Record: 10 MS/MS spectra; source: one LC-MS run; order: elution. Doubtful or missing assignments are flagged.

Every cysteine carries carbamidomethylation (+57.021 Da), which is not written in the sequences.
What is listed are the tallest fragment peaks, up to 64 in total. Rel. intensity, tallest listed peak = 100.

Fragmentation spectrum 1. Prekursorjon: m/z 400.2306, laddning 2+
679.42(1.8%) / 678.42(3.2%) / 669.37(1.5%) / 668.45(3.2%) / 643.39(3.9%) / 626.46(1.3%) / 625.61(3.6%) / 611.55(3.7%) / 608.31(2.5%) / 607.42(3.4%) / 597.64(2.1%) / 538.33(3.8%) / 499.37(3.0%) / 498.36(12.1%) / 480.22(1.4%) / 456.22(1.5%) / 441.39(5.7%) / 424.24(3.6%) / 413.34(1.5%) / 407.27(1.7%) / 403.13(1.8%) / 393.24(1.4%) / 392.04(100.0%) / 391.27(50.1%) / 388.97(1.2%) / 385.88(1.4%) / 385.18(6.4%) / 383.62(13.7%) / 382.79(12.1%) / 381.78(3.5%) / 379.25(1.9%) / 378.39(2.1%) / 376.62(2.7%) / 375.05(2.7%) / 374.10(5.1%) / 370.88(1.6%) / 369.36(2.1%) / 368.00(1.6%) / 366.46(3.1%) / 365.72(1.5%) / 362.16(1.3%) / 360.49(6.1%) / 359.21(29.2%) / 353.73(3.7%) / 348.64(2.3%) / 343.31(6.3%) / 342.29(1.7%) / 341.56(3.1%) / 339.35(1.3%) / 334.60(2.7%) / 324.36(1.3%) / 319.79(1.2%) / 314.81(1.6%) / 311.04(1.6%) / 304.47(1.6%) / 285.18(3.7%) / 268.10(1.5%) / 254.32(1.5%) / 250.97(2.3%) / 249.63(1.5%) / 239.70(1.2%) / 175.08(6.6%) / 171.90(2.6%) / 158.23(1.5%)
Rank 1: NGLRPSR
Confidence: very strong
Interpreted peaks: 391.27 prec-H2O^2, 359.21 y3, 498.36 y4-NH3, 175.08 y1, 441.39 b4, 538.33 b5, 285.18 b3, 424.24 b4-NH3, 607.42 b6-H2O, 668.45 y6-NH3, 499.37 y4-NH3 isotope, 669.37 y6-NH3 isotope

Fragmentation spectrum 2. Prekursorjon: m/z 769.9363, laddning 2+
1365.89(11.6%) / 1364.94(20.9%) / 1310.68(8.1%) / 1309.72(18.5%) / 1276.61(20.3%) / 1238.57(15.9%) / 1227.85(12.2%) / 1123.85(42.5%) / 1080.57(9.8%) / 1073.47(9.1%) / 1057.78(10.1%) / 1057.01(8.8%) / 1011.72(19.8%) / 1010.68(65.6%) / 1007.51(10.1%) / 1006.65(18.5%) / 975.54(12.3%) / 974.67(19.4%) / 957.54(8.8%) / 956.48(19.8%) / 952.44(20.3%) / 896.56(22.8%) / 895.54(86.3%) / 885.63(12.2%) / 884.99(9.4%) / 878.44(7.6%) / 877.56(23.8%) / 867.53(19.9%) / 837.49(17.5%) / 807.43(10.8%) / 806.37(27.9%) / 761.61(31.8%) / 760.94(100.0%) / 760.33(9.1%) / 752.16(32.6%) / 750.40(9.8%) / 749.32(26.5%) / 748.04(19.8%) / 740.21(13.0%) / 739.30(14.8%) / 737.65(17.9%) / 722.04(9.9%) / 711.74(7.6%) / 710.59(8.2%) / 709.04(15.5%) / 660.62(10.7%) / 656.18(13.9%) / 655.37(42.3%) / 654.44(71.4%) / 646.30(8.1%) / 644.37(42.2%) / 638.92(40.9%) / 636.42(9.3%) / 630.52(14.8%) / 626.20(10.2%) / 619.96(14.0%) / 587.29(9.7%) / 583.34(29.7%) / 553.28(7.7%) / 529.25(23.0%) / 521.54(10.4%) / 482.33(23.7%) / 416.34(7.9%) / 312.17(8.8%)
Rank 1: TKADIDKLATGLHR
Confidence: very strong
Interpreted peaks: 760.94 prec-H2O^2, 895.54 y8, 654.44 y6, 1010.68 y9, 1123.85 y10, 644.37 b6, 583.34 y5, 877.56 y8-H2O, 482.33 y4, 529.25 b5, 896.56 y8 isotope, 1364.94 b13, 867.53 b8-H2O, 956.48 b9, 1011.72 y9 isotope, 1309.72 y12, 1238.57 y11, 619.96 y11^2, 885.63 b8, 1227.85 b12, 1365.89 b13 isotope, 1057.78 b10, 636.42 y6-H2O, 312.17 y2, 957.54 b9 isotope, 1310.68 y12 isotope, 416.34 b4, 553.28 y10-H2O^2, 878.44 y8-H2O isotope

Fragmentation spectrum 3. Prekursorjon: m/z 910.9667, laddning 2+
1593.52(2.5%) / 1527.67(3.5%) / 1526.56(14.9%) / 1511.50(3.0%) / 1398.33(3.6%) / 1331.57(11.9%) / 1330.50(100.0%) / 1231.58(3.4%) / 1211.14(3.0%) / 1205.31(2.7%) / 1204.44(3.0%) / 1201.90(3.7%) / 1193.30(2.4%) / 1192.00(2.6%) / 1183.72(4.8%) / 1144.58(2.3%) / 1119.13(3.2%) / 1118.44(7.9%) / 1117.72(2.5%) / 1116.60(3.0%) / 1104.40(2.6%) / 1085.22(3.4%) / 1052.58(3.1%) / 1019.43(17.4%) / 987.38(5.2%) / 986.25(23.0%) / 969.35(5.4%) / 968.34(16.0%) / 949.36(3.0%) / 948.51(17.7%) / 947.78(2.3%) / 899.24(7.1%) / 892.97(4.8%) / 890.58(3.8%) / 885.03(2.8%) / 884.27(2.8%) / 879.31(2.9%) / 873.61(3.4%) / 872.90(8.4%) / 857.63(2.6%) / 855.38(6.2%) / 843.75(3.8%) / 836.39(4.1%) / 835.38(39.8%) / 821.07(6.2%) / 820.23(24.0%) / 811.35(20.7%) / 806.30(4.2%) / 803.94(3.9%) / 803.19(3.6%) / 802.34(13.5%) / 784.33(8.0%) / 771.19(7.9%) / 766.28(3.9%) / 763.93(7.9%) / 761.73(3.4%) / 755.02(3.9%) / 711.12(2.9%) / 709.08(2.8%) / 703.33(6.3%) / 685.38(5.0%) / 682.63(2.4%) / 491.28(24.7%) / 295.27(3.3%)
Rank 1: GTDAGSDVVAIPDYIVTK
Confidence: weak
Interpreted peaks: 835.38 y7, 986.25 b11, 948.51 y8, 1019.43 y9, 968.34 b11-H2O, 802.34 b9, 784.33 b9-H2O, 1118.44 y10, 703.33 b8, 855.38 b10-H2O, 969.35 b11-H2O isotope, 987.38 b11 isotope, 836.39 y7 isotope, 803.19 b9 isotope, 949.36 y8 isotope

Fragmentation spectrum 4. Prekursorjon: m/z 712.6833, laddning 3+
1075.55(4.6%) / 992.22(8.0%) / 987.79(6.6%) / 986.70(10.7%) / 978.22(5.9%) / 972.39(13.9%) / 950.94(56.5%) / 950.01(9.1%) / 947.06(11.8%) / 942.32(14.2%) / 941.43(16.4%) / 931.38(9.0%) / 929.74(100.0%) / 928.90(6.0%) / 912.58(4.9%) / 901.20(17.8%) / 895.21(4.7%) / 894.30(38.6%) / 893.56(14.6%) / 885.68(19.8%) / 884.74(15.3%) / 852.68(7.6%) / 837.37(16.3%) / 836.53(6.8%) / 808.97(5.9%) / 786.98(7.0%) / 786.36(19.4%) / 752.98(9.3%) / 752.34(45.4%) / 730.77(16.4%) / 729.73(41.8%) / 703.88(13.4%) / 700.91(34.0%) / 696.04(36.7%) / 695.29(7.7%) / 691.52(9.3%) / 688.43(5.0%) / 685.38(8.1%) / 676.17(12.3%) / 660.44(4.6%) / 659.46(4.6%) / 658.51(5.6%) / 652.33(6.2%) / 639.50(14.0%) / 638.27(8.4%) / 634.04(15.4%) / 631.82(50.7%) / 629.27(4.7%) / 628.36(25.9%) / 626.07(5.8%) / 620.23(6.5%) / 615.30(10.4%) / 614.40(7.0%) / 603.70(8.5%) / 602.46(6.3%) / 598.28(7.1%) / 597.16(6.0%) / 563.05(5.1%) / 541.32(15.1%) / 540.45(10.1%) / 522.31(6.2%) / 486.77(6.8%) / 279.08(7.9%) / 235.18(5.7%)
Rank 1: YDGPSLIIAYAPCINHGM[+15.9949]K
Confidence: very strong
Interpreted peaks: 929.74 y17^2, 631.82 b12^2, 752.34 y13^2, 696.04 y12^2, 901.20 y16^2, 893.56 b16^2, 639.50 y11^2, 972.39 y8, 986.70 b18-H2O^2 or y18^2, 615.30 b6-H2O, 603.70 y10^2, 279.08 b2, 852.68 y15^2, 486.77 y8^2, 602.46 y5, 522.31 y9^2, 808.97 y14^2, 912.58 b9-H2O, 1075.55 b10-H2O

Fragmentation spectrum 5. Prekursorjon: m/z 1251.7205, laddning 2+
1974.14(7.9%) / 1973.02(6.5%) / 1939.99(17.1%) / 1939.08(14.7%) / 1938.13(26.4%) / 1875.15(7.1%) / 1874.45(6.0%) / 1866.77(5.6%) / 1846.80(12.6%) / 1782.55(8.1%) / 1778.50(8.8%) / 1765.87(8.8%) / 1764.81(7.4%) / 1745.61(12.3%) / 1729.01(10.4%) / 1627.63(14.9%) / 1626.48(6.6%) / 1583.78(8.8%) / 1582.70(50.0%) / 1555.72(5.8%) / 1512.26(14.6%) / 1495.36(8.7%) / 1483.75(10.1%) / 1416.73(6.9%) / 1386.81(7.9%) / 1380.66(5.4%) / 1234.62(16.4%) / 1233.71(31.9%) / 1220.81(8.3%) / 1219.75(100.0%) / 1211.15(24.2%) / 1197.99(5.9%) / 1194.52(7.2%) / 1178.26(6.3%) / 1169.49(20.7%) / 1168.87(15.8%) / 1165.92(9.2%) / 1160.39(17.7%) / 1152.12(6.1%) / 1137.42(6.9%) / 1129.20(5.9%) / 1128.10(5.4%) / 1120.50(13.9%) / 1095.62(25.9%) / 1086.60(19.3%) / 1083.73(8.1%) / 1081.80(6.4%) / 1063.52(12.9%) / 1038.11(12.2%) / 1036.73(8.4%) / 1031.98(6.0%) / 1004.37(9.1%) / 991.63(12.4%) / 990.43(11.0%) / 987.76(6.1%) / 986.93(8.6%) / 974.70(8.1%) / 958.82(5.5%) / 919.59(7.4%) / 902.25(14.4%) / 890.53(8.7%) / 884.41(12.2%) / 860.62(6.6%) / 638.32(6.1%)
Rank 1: VTILGTATYPVATNVVTVQVAGTVK
Confidence: strong
Interpreted peaks: 1582.70 y16, 1169.49 b12-H2O, 902.25 y9 or b9-H2O, 1846.80 y18, 1745.61 y17, 884.41 y9-H2O, 1483.75 b15-H2O, 1583.78 y16 isotope, 1386.81 y14, 638.32 b7-H2O

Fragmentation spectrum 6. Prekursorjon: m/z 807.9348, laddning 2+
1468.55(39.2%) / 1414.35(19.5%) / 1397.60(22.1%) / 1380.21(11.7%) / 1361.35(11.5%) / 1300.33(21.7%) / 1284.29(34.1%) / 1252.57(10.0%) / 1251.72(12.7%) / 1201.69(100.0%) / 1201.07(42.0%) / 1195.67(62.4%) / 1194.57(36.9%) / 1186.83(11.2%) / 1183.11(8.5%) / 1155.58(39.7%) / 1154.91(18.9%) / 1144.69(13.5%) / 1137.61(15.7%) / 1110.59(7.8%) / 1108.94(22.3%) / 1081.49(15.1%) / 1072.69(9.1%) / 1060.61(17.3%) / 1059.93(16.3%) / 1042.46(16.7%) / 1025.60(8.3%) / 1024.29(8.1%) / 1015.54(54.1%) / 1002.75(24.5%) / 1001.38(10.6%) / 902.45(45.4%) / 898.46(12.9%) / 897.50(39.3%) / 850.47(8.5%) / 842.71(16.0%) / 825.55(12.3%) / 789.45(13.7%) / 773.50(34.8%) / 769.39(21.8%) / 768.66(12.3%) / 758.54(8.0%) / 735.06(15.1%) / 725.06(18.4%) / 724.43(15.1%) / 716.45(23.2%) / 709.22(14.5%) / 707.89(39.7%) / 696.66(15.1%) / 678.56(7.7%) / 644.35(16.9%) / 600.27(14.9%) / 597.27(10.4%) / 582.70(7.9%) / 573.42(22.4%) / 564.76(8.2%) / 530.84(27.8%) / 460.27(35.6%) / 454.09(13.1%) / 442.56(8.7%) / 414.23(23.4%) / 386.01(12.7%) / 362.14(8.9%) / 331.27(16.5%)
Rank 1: VTNVGELEEALELAK
Confidence: very strong
Interpreted peaks: 1201.69 y11, 1015.54 y9, 902.45 y8, 707.89 y13^2, 1155.58 b11, 1468.55 b14, 460.27 y4, 773.50 y7, 414.23 b4, 573.42 y5, 1397.60 b13, 644.35 y6, 1042.46 b10, 331.27 y3, 1137.61 b11-H2O, 600.27 b6, 1144.69 y10, 454.09 b5-NH3, 1025.60 b10-NH3, 758.54 y14^2

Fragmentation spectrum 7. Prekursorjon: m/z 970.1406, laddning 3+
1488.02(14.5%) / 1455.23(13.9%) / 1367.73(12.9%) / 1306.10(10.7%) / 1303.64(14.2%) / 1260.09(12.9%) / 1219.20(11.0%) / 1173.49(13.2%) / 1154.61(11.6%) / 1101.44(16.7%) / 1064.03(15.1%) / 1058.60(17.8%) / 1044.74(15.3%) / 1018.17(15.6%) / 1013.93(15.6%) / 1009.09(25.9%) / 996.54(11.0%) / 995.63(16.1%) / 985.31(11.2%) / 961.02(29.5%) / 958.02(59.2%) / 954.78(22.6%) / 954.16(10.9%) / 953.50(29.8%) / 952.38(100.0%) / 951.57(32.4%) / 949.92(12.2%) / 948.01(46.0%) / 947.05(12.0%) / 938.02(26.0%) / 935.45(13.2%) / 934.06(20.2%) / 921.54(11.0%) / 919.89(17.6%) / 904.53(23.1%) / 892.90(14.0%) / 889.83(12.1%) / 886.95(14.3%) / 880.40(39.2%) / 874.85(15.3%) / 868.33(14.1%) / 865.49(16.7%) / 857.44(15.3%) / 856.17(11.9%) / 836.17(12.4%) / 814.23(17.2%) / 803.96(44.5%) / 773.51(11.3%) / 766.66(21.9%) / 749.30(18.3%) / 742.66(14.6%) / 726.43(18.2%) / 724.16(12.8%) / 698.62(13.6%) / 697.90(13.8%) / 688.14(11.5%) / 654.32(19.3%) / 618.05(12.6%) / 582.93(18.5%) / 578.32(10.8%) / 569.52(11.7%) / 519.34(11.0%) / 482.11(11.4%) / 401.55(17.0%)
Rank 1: TALNAITESLSSTM[+15.9949]ADINNAAGQVESGAR
Confidence: strong
Interpreted peaks: 948.01 y19^2, 1009.09 b20-H2O^2, 904.53 y18^2, 814.23 b8, 1101.44 b11, 1018.17 b20^2, 1044.74 b21-H2O^2, 857.44 y9-NH3, 868.33 b17^2, 1173.49 y12, 1367.73 b28^2, 1260.09 b25^2, 519.34 y5

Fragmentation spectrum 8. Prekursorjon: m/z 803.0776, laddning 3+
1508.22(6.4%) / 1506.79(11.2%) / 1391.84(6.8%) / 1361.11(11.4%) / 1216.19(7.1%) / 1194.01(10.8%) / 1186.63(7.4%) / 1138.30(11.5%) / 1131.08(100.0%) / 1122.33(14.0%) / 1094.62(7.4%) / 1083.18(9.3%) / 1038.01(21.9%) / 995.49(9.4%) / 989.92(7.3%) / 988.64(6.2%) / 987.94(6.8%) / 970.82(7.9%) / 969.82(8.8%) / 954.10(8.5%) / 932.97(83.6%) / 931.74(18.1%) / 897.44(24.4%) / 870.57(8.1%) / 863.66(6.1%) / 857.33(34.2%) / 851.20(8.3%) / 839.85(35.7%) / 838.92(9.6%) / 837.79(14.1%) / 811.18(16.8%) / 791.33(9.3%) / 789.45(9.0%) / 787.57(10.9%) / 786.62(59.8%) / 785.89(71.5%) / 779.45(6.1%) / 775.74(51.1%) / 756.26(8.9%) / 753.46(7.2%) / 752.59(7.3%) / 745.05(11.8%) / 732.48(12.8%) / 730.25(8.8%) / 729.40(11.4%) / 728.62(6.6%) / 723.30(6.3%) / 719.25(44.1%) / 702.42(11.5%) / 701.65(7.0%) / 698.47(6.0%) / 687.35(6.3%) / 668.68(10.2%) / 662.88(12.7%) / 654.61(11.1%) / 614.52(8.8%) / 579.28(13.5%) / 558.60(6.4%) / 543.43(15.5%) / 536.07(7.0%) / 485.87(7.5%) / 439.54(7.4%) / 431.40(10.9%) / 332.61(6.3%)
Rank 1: M[+15.9949]ADTIENYLKEIIAGDAPEAVK
Confidence: very strong
Interpreted peaks: 1131.08 b21^2 or y21^2, 932.97 b17^2, 786.62 y8, 775.74 b13^2, 719.25 b12^2, 839.85 b15^2, 857.33 y9, 897.44 b16^2, 543.43 y5, 662.88 b11^2, 729.40 y7, 787.57 y8 isotope, 791.33 b7, 614.52 y6, 485.87 y10^2

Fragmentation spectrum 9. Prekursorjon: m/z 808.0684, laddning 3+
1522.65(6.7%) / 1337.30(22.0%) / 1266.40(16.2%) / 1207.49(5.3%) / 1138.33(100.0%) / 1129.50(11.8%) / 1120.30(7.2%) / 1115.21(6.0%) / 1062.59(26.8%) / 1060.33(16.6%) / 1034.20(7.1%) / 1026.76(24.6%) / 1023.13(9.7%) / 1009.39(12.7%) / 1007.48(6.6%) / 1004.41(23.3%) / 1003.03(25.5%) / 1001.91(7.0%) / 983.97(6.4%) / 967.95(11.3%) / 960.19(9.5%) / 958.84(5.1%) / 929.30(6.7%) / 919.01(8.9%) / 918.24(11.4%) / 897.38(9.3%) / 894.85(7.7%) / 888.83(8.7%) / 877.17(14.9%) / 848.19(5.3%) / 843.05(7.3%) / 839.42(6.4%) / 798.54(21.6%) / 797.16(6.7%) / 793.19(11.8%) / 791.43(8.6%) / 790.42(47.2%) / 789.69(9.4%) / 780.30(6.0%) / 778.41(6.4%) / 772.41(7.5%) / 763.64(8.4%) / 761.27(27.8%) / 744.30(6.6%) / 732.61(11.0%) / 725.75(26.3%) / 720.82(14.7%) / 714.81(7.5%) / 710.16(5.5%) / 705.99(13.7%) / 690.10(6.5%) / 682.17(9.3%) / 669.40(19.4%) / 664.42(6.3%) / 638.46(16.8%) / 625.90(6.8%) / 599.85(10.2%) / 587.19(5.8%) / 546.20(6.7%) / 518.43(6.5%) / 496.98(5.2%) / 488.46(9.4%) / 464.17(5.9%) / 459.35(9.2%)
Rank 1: GAGICSPYEM[+15.9949]AIALAENAVANGVK
Confidence: strong
Interpreted peaks: 1138.33 b23^2, 761.27 b15^2, 1062.59 y20^2, 725.75 b14^2, 669.40 b13^2, 1060.33 b21^2, 1266.40 b12, 1129.50 b23-H2O^2, 967.95 b19^2, 488.46 y5, 459.35 b5, 772.41 y8, 546.20 b6, 744.30 y15^2, 778.41 a8, 587.19 y6

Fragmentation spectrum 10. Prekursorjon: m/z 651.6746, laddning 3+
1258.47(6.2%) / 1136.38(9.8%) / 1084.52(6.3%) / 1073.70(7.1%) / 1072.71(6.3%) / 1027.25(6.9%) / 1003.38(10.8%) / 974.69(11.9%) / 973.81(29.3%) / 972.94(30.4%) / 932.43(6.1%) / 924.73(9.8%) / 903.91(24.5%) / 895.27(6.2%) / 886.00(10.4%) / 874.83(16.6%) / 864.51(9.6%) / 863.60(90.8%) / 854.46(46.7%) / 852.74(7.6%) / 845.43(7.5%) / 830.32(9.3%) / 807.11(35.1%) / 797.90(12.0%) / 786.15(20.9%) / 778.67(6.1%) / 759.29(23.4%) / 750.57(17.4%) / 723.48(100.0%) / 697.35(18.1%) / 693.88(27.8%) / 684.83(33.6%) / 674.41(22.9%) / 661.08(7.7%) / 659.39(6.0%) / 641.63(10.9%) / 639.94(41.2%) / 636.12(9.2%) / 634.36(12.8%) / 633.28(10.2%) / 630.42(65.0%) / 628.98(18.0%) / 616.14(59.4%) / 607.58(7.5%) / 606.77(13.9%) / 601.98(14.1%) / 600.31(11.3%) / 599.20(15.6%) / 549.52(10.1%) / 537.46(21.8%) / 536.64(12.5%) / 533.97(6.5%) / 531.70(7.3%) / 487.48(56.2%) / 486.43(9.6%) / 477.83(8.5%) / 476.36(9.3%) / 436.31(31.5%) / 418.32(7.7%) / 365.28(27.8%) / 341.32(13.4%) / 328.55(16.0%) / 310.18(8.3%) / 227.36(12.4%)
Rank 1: NLLDQIEKFESSLAAM[+15.9949]K
Confidence: very strong
Interpreted peaks: 723.48 y7, 863.60 y15^2, 616.14 b10^2, 807.11 y14^2, 436.31 y4, 365.28 y3, 693.88 b12-H2O^2, 903.91 b16^2, 759.29 b13^2, 786.15 b14-H2O^2, 697.35 b6, 628.98 y11^2, 750.57 b13-H2O^2, 341.32 b3, 549.52 y5, 830.32 b15^2, 477.83 b8^2, 659.39 b11^2

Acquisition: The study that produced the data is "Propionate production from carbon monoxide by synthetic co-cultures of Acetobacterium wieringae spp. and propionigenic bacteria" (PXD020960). Species listed for the study: Acetobacterium wieringae and Anaerotignum neopropionicum DSM 3847. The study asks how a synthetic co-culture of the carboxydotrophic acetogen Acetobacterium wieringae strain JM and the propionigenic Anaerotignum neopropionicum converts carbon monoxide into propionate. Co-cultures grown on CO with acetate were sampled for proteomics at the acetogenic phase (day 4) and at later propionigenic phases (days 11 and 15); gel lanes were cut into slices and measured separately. Sample details: strain: Acetobacterium wieringae strain JM + Anaerotignum neopropionicum DSM 3847; material: cell pellet; treatment: carbon monoxide with 20 mM acetate; medium: basal medium with 1 mM formate, 0.1 g/L yeast extract, 20 mM acetate, CO/N2/CO2 (50:30:20) headspace; time: day 4; extract: SDS lysate, in-gel trypsin digest; fraction: gel slice 1. Cleaved with trypsin. Tandem mass spectra were obtained on LTQ Orbitrap by means of CID fragmentation. The fragment scans are low resolution (about ±0.5 m/z).